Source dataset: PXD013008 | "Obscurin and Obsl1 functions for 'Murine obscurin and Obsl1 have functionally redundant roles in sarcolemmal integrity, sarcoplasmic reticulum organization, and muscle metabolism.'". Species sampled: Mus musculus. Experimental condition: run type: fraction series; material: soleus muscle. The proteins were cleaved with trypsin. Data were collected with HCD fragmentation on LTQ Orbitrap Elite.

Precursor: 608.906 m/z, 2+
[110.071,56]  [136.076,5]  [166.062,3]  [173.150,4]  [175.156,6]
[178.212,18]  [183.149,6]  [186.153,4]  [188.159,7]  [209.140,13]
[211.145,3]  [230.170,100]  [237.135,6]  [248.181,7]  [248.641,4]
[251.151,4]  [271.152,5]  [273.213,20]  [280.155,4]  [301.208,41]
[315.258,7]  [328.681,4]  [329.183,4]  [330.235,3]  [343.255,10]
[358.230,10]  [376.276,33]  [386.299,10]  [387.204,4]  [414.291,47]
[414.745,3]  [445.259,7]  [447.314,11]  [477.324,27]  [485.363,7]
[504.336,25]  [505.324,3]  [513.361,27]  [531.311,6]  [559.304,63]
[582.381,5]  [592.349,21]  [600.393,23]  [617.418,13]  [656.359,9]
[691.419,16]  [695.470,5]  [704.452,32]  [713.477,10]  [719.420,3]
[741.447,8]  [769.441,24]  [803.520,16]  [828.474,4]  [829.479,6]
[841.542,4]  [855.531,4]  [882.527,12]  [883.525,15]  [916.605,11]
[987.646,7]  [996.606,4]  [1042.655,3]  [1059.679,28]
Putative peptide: (tmt)-ALVSLGAK(tmt)
Confidence: 0.85
Other contenders: (tmt)-AIVSLGAK(tmt), 0.15
Mods: a TMT 6/10/11-plex tag on the N-terminus and a TMT 6/10/11-plex tag on K8 | Elemental formula: C50[13C]8H103N11[15N]2O14 | Intensity explained: 49% | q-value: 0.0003 | Precursor neutral mass: 1215.797 Da | Specificity: one end was not made by the enzyme
Matched peaks for the leading candidate: 376.276 is y1, 447.314 is y2, 504.336 is y3, 617.418 is y4, 704.452 is y5, 803.520 is y6, 916.605 is y7, 301.208 is b1, 414.291 is b2, 513.361 is b3, 600.393 is b4, 713.477 is b5, 841.542 is b7, 582.381 is b4-18, 695.470 is b5-18, 273.213 is a1, 386.299 is a2, 485.363 is a3, 329.183 is int(SLGA), 230.170 is tag ion